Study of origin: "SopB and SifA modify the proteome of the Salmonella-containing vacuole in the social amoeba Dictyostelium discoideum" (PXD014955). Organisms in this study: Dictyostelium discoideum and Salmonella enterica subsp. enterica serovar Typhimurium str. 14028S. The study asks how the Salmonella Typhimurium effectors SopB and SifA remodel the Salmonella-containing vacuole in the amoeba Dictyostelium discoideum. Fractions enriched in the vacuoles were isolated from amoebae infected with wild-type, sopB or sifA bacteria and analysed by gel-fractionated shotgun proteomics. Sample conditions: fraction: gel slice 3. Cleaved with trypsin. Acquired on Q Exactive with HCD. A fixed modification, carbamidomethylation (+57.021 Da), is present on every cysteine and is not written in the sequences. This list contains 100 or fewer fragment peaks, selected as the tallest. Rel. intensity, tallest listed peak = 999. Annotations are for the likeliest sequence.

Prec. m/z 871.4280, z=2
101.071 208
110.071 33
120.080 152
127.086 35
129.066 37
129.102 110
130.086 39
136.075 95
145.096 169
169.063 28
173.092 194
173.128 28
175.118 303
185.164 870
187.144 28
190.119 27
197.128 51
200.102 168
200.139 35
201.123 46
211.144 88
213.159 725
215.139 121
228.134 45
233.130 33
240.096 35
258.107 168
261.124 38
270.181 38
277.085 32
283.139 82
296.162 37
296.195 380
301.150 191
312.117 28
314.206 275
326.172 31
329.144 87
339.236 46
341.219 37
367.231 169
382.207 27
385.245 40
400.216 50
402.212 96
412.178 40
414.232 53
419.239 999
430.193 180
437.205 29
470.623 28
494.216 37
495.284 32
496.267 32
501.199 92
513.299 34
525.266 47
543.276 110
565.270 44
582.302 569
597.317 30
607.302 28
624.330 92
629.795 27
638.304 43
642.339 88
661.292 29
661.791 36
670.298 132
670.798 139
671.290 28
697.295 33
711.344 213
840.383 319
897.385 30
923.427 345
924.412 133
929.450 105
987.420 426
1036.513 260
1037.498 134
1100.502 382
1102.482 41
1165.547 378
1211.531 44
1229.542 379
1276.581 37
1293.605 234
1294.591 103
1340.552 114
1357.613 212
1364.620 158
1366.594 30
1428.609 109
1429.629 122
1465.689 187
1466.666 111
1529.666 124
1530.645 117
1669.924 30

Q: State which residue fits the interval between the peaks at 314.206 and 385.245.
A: With a residue mass of 71.037, alanine (A) matches the gap of 71.039.

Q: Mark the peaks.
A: y1+ +R 175.118, y3+ +PF 419.239, y4+ +Y 582.302, y5+ +E 711.344, y6+ +E 840.383, y7+ +M[+15.9949] 987.420, y7++ 494.216, y8+ +I 1100.502, y9+ +E 1229.542, y10+ +Q 1357.613, y12+ +TA 1529.666, b2+ +VL 213.159, b3+ +T 314.206, b4+ +A 385.245, b5+ +Q 513.299, b6+ +E 642.339, y3-NH3+ 402.212, y4-NH3+ 565.270, y7-CH4SO+ 923.427, y9-CH4SO+ 1165.547, y9-H2O+ 1211.531, y10-CH4SO+ 1293.605, y10-H2O++ 670.298, y10-NH3++ 670.798, y12-CH4SO+ 1465.689, b3-H2O+ 296.195, b4-H2O+ 367.231, b5-H2O+ 495.284, b5-NH3+ 496.267, b6-H2O+ 624.330, a2+ 185.164, internal TA-CO 145.096, internal TA 173.092, internal LT-CO 187.144, internal LT-H2O 197.128, internal AQ 200.102, internal LT 215.139, internal IM[+15.9949]-CO 233.130, internal QE-H2O 240.096, internal QE 258.107, internal IM[+15.9949] 261.124, internal M[+15.9949]E 277.085, internal TAQ-H2O 283.139, internal TAQ 301.150, internal AQE 329.144, internal LTAQ 414.232, internal TAQE 430.193, imm Q 101.071, imm F 120.080, imm Y 136.075

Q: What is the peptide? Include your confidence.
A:
1. VLTAQEIM[+15.9949]EEYPFR (very high)

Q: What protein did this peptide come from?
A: Putative bifunctional amine oxidase DDB_G0291301 (DDB_G0291301, Q54EW2, Dictyostelium discoideum), residues 127 to 140.

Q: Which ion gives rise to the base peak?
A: m/z 419.239 = y3+; the last 3 residues (PFR), charge 1+.

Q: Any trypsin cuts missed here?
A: None.